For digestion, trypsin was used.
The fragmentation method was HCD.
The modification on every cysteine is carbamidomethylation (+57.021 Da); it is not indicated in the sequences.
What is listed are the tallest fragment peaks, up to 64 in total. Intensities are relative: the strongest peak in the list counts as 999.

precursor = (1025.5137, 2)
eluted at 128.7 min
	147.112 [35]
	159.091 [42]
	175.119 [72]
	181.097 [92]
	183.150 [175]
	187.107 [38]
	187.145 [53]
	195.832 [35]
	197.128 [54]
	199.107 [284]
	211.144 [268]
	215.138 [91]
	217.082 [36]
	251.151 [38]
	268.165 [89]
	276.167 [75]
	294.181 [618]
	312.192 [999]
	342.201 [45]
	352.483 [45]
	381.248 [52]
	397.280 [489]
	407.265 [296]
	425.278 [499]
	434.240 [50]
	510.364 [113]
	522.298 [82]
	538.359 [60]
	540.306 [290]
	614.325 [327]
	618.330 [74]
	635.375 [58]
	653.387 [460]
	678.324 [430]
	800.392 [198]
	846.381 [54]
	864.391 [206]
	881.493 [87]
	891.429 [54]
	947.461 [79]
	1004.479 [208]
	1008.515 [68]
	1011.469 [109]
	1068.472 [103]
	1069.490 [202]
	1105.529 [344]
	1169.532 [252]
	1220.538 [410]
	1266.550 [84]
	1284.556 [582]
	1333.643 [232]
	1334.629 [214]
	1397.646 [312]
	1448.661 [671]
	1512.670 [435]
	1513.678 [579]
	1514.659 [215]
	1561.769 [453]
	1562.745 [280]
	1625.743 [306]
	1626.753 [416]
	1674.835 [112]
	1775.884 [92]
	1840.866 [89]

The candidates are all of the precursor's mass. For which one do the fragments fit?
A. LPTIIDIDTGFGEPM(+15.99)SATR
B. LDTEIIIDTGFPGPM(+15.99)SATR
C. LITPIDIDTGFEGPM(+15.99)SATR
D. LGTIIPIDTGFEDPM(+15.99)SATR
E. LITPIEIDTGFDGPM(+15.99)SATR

It's A: LPTIIDIDTGFGEPM(+15.99)SATR. Matches among the b and y ions: 18 for A, 4 for B, 16 for C, 4 for D and 8 for E.

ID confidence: very strong, 99%
Peak annotations:
* 175.119 = y1
* 276.167 = y2
* 434.240 = y4
* 678.324 = y6
* 864.391 = y8
* 1011.469 = y9
* 1068.472 = y10
* 1169.532 = y11
* 1284.556 = y12
* 1397.646 = y13
* 1512.670 = y14
* 1625.743 = y15
* 211.144 = b2
* 312.192 = b3
* 425.278 = b4
* 538.359 = b5
* 653.387 = b6
* 881.493 = b8
* 614.325 = y6-CH4SO
* 800.392 = y8-CH4SO
* 846.381 = y8-H2O
* 947.461 = y9-CH4SO
* 1004.479 = y10-CH4SO
* 1105.529 = y11-CH4SO
* 1266.550 = y12-H2O
* 1333.643 = y13-CH4SO
* 1448.661 = y14-CH4SO
* 1674.835 = y16-CH4SO
* 1775.884 = y17-CH4SO
* 294.181 = b3-H2O
* 407.265 = b4-H2O
* 635.375 = b6-H2O
* 183.150 = a2
* 397.280 = a4
* 510.364 = a5
* 181.097 = internal PT-H2O
* 187.145 = internal TI-CO
* 197.128 = internal TI-H2O
* 199.107 = internal PT
* 215.138 = internal TI
* 217.082 = internal DT
* 342.201 = internal IID
* 540.306 = internal PTIID
* 1513.678 = y14 13C
* 1626.753 = y15 13C